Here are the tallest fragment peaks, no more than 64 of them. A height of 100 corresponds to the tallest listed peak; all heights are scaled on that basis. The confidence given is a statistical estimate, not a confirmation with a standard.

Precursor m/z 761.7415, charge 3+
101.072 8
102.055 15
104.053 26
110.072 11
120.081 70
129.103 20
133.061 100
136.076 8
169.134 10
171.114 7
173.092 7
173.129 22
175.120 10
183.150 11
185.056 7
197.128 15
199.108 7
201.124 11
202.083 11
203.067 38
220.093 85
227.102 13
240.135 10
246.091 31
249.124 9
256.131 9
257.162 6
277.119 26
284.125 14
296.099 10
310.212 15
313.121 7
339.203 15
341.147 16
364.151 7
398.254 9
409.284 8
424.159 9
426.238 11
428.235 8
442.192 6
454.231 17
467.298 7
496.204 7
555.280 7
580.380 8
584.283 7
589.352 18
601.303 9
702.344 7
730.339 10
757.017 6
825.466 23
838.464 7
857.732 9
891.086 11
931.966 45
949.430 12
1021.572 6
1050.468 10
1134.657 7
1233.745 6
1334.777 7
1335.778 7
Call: MNPIQKIPVLVTPEGGIFESN
Confidence: high
Alternative assignments: none
Mods: none
Elemental formula: C103H167N25O31S
Explained intensity: 72%
Termini: one end was not made by the enzyme
Residues the ladder does not order: M1-N2, P3-Q5, K6-I7, P8-V9, P13-I17, F18-E19
Assigned peaks: {"101.07": "immonium Q", "102.06": "immonium E", "104.05": "immonium M", "120.08": "immonium F", "133.06": "y1", "169.13": "internal PV-CO", "171.11": "internal GI", "173.13": "internal VT-CO", "197.13": "internal PV", "199.11": "internal TP", "201.12": "internal VT", "202.08": "y2-H2O", "203.07": "y2-NH3", "220.09": "y2", "227.10": "internal PE", "246.09": "b2", "249.12": "internal FE-CO", "257.16": "internal QK", "277.12": "internal FE", "284.13": "internal PEG", "310.21": "internal IPV", "339.20": "internal PIQ", "341.15": "internal PEGG", "364.15": "internal FES", "409.28": "internal PVLV", "454.23": "internal PEGGI", "467.30": "internal PIQK", "496.20": "y4", "580.38": "internal PIQKI", "584.28": "b5", "601.30": "internal PEGGIF", "825.47": "b7", "949.43": "y9", "1021.57": "b9", "1050.47": "y10", "1134.66": "b10", "1233.75": "b11", "1334.78": "b12", "1335.78": "b12 iso1"}

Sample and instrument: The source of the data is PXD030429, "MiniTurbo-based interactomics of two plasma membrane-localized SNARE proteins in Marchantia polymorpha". The sample originates from Marchantia polymorpha. Digestion protease: trypsin. Instrument: Q Exactive (fragmentation by HCD).